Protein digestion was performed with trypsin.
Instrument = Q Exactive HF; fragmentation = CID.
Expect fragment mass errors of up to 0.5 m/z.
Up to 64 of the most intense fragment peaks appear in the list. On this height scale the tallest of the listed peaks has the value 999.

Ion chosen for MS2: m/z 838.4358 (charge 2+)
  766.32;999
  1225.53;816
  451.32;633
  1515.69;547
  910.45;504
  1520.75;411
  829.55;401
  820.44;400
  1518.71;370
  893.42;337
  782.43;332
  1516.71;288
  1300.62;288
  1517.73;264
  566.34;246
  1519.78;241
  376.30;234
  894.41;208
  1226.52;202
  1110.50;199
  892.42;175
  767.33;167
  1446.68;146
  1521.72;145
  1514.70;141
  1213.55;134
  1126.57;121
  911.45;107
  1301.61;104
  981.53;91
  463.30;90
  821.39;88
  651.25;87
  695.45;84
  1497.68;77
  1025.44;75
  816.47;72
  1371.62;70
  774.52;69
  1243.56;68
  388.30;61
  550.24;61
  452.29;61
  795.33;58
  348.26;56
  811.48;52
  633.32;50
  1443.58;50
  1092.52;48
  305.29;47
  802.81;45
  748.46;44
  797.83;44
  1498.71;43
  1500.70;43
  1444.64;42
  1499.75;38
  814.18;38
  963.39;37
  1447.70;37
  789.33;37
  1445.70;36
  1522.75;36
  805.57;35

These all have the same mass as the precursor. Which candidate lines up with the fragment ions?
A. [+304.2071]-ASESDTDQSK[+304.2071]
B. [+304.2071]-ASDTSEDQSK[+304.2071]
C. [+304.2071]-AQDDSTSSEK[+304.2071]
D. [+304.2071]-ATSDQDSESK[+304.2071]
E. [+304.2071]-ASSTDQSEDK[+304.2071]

E.

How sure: near certain, 99%
Ions assigned: [(766.32, "b5"), (1225.53, "b9"), (451.32, "y1"), (910.45, "y5"), (829.55, "p-H2O++"), (893.42, "y5-NH3"), (782.43, "y4"), (1300.62, "y9"), (566.34, "y2"), (376.30, "b1"), (1226.52, "b9 13C"), (1110.50, "b8"), (892.42, "y5-H2O"), (767.33, "b5 13C"), (1213.55, "y8"), (1126.57, "y7"), (911.45, "y5 13C"), (1301.61, "y9 13C"), (981.53, "b7"), (463.30, "b2"), (651.25, "b4"), (695.45, "y3"), (1025.44, "y6"), (550.24, "b3"), (452.29, "y1 13C"), (348.26, "a1"), (633.32, "b4-H2O"), (1092.52, "b8-H2O"), (748.46, "b5-H2O"), (963.39, "b7-H2O")]